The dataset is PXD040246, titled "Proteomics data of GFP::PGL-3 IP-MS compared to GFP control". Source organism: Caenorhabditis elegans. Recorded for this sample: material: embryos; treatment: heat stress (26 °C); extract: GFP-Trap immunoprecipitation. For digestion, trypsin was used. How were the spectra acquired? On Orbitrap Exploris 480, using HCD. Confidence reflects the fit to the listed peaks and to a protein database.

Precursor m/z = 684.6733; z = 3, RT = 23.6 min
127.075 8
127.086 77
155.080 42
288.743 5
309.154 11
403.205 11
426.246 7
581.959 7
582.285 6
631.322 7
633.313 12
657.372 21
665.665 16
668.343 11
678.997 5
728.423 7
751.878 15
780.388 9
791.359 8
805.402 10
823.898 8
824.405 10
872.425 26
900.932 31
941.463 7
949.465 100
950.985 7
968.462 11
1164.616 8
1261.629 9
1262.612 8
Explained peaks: {"426.246": "y4", "668.343": "y6 +NQ", "805.402": "y7 +H", "403.205": "y7^2", "968.462": "y8 +Y", "1261.629": "y11 +PPV", "631.322": "y11^2", "751.878": "y14^2 +PSG", "780.388": "y15^2 +G", "823.898": "y16^2 +S", "872.425": "y17^2 +P", "900.932": "y18^2 +G", "949.465": "y19^2 +P", "633.313": "y19^3", "665.665": "y20^3 +P", "155.080": "b2 +GP", "309.154": "b4 +PG", "791.359": "b10", "127.086": "a2", "678.997": "p-NH3^3", "824.405": "y16^2 M+1"}
First choice: GPPGPSGPSGPPVYHNQGPPR
ID confidence: 0.99
Calculated mass: 2050.9973 Da
Matched intensity: 84%
Protein's organism: Caenorhabditis elegans
Measured neutral mass: 2050.998 Da
Stretches of unproven order: P8-G10, P11-V13, N16-Q17, G18-R21